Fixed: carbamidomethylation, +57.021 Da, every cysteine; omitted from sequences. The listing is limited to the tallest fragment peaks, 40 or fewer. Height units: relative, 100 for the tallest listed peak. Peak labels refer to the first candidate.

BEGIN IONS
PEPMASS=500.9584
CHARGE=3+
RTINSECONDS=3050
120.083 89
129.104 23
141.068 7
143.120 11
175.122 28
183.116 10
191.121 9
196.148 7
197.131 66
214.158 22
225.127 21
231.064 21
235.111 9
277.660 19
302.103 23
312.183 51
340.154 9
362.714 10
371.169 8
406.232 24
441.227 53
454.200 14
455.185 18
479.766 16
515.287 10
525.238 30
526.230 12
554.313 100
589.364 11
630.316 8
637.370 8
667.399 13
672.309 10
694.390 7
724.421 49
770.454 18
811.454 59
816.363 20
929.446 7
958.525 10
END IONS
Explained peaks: 120.08: Imm-F, 637.37: y11^2+, 694.39: y12^2+, 770.45: y7
Proposed sequence: LNDFLKPELLGNK, probability 70%

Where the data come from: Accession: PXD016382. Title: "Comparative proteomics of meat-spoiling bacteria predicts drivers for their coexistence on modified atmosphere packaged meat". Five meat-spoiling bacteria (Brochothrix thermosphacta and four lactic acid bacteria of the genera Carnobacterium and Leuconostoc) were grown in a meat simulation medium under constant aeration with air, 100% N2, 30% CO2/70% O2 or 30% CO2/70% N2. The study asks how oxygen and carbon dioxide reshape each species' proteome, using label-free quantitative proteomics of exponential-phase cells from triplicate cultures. The sample: material: bacterial cells; medium: meat simulation medium; time: exponential growth phase. Enzymatic digestion was performed using trypsin. Run on Q Exactive HF-X, fragmented with HCD.